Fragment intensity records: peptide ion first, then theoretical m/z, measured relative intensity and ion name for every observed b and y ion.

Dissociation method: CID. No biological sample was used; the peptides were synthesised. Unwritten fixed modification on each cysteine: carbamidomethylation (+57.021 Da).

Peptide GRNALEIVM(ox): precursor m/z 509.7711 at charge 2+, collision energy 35
mz 853.49 h 100 ion b8
mz 754.42 h 64 ion b7
mz 641.34 h 35 ion b6
mz 620.33 h 3 ion y5
mz 427.25 h 26 ion b8++
mz 399.21 h 7 ion b4
mz 378.21 h 33 ion y3
mz 265.12 h 48 ion y2
mz 166.05 h 36 ion y1

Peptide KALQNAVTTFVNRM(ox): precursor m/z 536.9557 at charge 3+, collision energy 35
mz 927.53 h 10 ion b9
mz 884.43 h 13 ion y7
mz 826.48 h 10 ion b8
mz 783.38 h 10 ion y6
mz 740.88 h 3 ion y13++
mz 725.43 h 18 ion b7
mz 722.41 h 100 ion b13++
mz 682.33 h 38 ion y5
mz 644.36 h 8 ion b12++
mz 626.36 h 10 ion b6
mz 587.33 h 28 ion b11++
mz 555.32 h 3 ion b5
mz 527.77 h 49 ion y9++
mz 492.25 h 5 ion y8++
mz 464.27 h 10 ion b9++
mz 442.72 h 15 ion y7++
mz 441.28 h 8 ion b4
mz 436.20 h 41 ion y3
mz 413.74 h 8 ion b8++
mz 392.19 h 21 ion y6++
mz 363.22 h 8 ion b7++
mz 341.67 h 15 ion y5++
mz 322.15 h 5 ion y2
mz 313.22 h 8 ion b3
mz 268.14 h 5 ion y4++
mz 166.05 h 8 ion y1

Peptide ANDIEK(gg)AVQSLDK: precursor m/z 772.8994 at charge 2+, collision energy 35
mz 1398.69 h 16 ion b12
mz 1359.71 h 5 ion y11
mz 1283.66 h 16 ion b11
mz 1244.68 h 13 ion y10
mz 1170.57 h 8 ion b10
mz 1131.60 h 85 ion y9
mz 1083.54 h 37 ion b9
mz 1002.56 h 76 ion y8
mz 955.48 h 52 ion b8
mz 856.42 h 29 ion b7
mz 785.38 h 19 ion b6
mz 760.42 h 100 ion y7
mz 737.38 h 12 ion y12++
mz 699.85 h 4 ion b12++
mz 689.38 h 72 ion y6
mz 680.36 h 46 ion y11++
mz 642.33 h 11 ion b11++
mz 622.85 h 35 ion y10++
mz 590.31 h 67 ion y5
mz 585.79 h 2 ion b10++
mz 566.30 h 8 ion y9++
mz 543.24 h 14 ion b5
mz 542.28 h 7 ion b9++
mz 501.78 h 6 ion y8++
mz 462.26 h 82 ion y4
mz 428.71 h 1 ion b7++
mz 414.20 h 13 ion b4
mz 375.22 h 11 ion y3
mz 301.11 h 31 ion b3
mz 262.14 h 15 ion y2

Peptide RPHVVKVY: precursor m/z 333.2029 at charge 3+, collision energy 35
mz 607.38 h 1 ion y5
mz 508.31 h 4 ion y4
mz 409.24 h 3 ion y3
mz 391.22 h 3 ion b3
mz 372.72 h 100 ion y6++
mz 304.19 h 3 ion y5++
mz 254.16 h 44 ion b2
mz 182.08 h 3 ion y1

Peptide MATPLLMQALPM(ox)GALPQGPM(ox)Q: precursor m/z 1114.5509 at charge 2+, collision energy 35
mz 1780.92 h 2 ion b17
mz 1714.83 h 1 ion y16
mz 1601.75 h 3 ion y15
mz 1555.80 h 39 ion b15
mz 1470.71 h 4 ion y14
mz 1442.72 h 8 ion b14
mz 1342.65 h 3 ion y13
mz 1314.66 h 2 ion b12
mz 1271.61 h 11 ion y12
mz 1158.53 h 100 ion y11
mz 1070.57 h 64 ion b10
mz 1061.48 h 2 ion y10
mz 957.49 h 8 ion b9
mz 914.44 h 4 ion y9
mz 886.45 h 3 ion b8
mz 786.38 h 12 ion y7
mz 758.39 h 2 ion b7
mz 673.30 h 49 ion y6
mz 627.35 h 2 ion b6
mz 448.19 h 5 ion y4
mz 391.16 h 1 ion y3

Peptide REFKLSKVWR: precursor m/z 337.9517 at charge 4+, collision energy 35
mz 561.31 h 3 ion b4
mz 460.27 h 12 ion y3
mz 458.79 h 6 ion y7++
mz 445.27 h 14 ion b7++
mz 433.22 h 10 ion b3
mz 398.23 h 1 ion y9+++
mz 394.74 h 44 ion y6++
mz 381.22 h 1 ion b6++
mz 361.20 h 17 ion y2
mz 355.22 h 100 ion y8+++
mz 330.20 h 9 ion b8+++
mz 306.20 h 3 ion y7+++
mz 297.18 h 3 ion b7+++
mz 294.68 h 4 ion y4++
mz 286.15 h 36 ion b2
mz 281.16 h 3 ion b4++
mz 263.50 h 3 ion y6+++
mz 230.64 h 8 ion y3++
mz 175.12 h 3 ion y1

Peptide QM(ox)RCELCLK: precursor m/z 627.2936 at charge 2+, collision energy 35
mz 1125.52 h 15 ion y8
mz 1107.47 h 69 ion b8
mz 994.39 h 31 ion b7
mz 978.49 h 38 ion y7
mz 834.36 h 38 ion b6
mz 822.38 h 23 ion y6
mz 721.28 h 54 ion b5
mz 592.23 h 77 ion b4
mz 563.26 h 46 ion y8++
mz 554.24 h 69 ion b8++
mz 533.31 h 100 ion y4
mz 497.70 h 31 ion b7++
mz 489.75 h 8 ion y7++
mz 420.23 h 54 ion y3
mz 296.62 h 8 ion b4++
mz 260.20 h 31 ion y2

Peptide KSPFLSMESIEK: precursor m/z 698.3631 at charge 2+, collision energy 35
mz 1267.62 h 46 ion y11
mz 1249.61 h 22 ion b11
mz 1180.59 h 100 ion y10
mz 1120.57 h 12 ion b10
mz 1083.54 h 14 ion y9
mz 1007.49 h 2 ion b9
mz 936.47 h 38 ion y8
mz 920.45 h 12 ion b8
mz 823.39 h 57 ion y7
mz 791.41 h 2 ion b7
mz 736.35 h 13 ion y6
mz 660.37 h 2 ion b6
mz 634.32 h 77 ion y11++
mz 625.31 h 12 ion b11++
mz 605.31 h 11 ion y5
mz 590.80 h 69 ion y10++
mz 573.34 h 7 ion b5
mz 542.27 h 3 ion y9++
mz 504.25 h 2 ion b9++
mz 476.27 h 16 ion y4
mz 460.26 h 3 ion b4
mz 389.24 h 1 ion y3
mz 276.16 h 4 ion y2
mz 216.13 h 6 ion b2